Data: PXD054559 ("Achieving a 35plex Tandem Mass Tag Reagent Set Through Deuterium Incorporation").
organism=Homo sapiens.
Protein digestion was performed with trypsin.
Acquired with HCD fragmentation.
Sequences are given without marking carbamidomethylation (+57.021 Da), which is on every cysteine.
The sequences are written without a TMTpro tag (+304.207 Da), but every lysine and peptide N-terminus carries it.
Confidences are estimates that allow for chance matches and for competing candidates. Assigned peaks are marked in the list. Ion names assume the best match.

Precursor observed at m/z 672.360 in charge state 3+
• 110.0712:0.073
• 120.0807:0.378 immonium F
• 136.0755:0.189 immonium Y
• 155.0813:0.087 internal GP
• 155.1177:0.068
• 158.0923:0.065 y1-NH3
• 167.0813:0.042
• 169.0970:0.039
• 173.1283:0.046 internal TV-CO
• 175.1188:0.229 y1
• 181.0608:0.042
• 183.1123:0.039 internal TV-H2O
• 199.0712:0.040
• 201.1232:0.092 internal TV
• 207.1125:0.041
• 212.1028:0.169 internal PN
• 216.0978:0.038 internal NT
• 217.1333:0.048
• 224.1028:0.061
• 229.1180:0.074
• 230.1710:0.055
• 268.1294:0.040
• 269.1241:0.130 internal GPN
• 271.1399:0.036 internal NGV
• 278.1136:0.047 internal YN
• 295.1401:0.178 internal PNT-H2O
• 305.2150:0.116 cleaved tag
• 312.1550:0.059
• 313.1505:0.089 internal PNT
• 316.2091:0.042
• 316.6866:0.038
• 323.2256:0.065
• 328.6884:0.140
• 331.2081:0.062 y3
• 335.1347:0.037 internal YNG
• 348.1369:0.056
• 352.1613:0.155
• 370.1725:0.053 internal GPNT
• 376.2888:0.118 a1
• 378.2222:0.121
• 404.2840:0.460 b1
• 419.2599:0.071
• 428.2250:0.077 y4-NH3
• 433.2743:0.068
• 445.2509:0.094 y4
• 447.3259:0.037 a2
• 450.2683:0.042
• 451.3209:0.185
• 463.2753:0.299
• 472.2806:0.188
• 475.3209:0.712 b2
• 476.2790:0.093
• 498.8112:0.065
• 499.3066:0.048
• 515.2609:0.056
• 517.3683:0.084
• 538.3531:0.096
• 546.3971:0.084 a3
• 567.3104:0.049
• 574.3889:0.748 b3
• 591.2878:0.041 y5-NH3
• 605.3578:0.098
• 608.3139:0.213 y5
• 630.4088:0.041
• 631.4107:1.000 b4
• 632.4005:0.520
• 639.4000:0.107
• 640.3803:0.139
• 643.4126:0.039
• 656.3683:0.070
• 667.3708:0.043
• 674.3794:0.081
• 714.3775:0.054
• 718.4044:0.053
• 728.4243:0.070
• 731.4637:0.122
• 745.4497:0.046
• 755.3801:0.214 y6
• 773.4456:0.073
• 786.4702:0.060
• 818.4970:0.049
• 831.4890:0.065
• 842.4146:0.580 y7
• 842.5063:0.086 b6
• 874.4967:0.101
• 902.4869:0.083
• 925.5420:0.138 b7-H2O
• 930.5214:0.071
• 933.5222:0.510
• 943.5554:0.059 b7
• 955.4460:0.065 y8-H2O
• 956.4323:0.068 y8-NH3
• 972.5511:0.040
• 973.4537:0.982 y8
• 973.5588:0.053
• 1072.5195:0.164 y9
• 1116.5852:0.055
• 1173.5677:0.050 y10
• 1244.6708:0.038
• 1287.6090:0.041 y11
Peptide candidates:
1. VAVGPNTVMSFYNGVR	0.99
PTMs: only the fixed ones
Chemical formula: C84[13C]7H144N22[15N]2O25S
Matched intensity: 60%
Species: Homo sapiens
Order not fixed by the main ion series: G14-V15